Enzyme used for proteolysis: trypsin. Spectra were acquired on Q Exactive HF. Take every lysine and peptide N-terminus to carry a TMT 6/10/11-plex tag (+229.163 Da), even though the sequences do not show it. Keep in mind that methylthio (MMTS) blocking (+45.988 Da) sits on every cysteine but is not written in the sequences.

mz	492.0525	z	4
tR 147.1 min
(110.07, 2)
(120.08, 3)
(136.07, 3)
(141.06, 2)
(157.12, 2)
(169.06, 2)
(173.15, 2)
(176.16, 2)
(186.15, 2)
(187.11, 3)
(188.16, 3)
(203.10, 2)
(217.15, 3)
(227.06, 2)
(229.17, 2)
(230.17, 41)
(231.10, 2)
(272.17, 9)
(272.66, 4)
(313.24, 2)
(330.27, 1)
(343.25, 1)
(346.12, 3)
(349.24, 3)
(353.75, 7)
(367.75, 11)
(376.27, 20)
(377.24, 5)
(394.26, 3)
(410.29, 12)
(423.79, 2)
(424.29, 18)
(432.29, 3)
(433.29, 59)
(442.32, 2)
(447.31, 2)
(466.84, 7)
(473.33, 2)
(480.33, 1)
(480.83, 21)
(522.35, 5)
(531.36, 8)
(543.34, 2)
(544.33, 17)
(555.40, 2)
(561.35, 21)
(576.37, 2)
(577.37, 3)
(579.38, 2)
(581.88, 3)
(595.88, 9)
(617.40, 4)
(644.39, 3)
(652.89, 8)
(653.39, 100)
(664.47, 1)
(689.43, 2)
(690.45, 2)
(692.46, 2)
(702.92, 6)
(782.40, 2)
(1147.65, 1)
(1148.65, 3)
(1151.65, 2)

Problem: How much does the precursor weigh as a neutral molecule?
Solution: 1964.181 Da, where the mass equals 4 times (m/z − 1.00728).

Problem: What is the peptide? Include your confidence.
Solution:
1. FKLITEDVQGK (99%)

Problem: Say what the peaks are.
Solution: immonium F at 120.08; TE-CO internal at 203.10; y2 2+ at 217.15; cleaved tag at 230.17; TE internal at 231.10; y3-NH3 2+ at 272.66; TED internal at 346.12; a1 at 349.24; b2 2+ at 367.75; y1 at 376.27; b1 at 377.24; b3 2+ at 424.29; y2 at 433.29; b4 2+ at 480.83; b5-H2O 2+ at 522.35; b5 2+ at 531.36; y3-H2O at 543.34; y3-NH3 at 544.33; y3 at 561.35; b6 2+ at 595.88; b7-H2O 2+ at 644.39; b7 2+ at 653.39; b8 2+ at 702.92